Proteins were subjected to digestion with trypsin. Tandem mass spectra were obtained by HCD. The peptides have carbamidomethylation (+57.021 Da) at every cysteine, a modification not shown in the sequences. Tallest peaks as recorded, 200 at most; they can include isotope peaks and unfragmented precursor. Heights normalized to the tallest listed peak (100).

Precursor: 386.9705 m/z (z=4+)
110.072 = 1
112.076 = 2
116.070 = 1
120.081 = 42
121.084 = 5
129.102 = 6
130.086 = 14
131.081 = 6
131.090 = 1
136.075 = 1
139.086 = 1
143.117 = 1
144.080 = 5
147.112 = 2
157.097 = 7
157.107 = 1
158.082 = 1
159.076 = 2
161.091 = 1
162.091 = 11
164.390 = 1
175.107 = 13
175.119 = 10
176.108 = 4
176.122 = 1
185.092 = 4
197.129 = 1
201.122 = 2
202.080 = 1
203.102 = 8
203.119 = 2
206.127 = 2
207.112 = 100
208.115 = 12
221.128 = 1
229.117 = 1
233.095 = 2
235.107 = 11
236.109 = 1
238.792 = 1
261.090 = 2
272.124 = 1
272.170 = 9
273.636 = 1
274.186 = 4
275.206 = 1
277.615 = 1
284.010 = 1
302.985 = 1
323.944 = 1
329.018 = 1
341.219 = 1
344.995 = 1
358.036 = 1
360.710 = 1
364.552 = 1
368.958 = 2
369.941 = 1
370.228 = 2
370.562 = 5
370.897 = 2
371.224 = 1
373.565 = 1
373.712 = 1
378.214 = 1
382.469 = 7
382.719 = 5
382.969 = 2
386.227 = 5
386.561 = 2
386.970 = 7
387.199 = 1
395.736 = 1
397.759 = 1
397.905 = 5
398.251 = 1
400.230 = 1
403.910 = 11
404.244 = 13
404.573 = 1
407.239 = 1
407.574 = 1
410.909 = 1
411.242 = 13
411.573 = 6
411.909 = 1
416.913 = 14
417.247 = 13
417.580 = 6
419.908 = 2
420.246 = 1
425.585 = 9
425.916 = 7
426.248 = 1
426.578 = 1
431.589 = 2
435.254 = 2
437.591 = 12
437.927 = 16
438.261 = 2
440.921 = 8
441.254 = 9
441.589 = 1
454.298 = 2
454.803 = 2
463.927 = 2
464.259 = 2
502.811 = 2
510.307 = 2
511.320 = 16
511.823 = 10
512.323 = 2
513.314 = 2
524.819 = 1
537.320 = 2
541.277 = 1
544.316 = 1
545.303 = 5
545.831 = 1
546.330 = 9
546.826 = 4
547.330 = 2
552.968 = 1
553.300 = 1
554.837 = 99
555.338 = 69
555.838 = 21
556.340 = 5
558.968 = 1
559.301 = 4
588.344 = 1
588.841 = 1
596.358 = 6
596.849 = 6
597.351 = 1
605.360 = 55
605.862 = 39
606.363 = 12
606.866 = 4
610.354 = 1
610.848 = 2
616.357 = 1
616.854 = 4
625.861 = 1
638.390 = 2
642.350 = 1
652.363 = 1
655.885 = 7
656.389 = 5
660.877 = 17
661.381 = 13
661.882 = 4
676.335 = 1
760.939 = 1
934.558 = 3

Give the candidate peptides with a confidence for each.
- SFTTSNIRKVHVR (99%)

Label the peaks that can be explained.
110.07 -> Imm-H | 120.08 -> Imm-F | 121.08 -> Imm-F iso1 | 157.11 -> y1-H2O | 175.11 -> int(TT-CO) | 175.12 -> y1 | 176.12 -> y1 iso1 | 185.09 -> int(TT-H2O) | 202.08 -> int(SN) | 203.10 -> int(TT) | 206.13 -> y3(2+) | 207.11 -> a2 | 208.12 -> a2 iso1 | 235.11 -> b2 | 236.11 -> b2 iso1 | 274.19 -> y2 | 341.22 -> y8(3+) | 370.23 -> y9(3+) | 382.47 -> precursor-H2O(4+) | 382.72 -> precursor-NH3(4+) | 382.97 -> precursor-NH3(4+) iso1 | 386.97 -> precursor(4+) | 397.76 -> y6(2+) | 403.91 -> y10(3+) | 404.24 -> y10(3+) iso1 | 411.24 -> y3 | 437.59 -> y11(3+) | 437.93 -> y11(3+) iso1 | 438.26 -> y11(3+) iso2 | 454.30 -> y7(2+) | 454.80 -> y7(2+) iso1 | 502.81 -> y8-NH3(2+) | 510.31 -> y4 | 511.32 -> y8(2+) | 511.82 -> y8(2+) iso1 | 512.32 -> y8(2+) iso2 | 545.83 -> y9-H2O(2+) | 546.33 -> y9-NH3(2+) | 546.83 -> y9-NH3(2+) iso1 | 547.33 -> y9-NH3(2+) iso2 | 554.84 -> y9(2+) | 555.34 -> y9(2+) iso1 | 555.84 -> y9(2+) iso2 | 556.34 -> y9(2+) iso3 | 559.30 -> b10-NH3(2+) | 596.36 -> y10-H2O(2+) | 596.85 -> y10-NH3(2+) | 597.35 -> y10-NH3(2+) iso1 | 605.36 -> y10(2+) | 605.86 -> y10(2+) iso1 | 606.36 -> y10(2+) iso2 | 606.87 -> y10(2+) iso3 | 655.89 -> y11(2+) | 656.39 -> y11(2+) iso1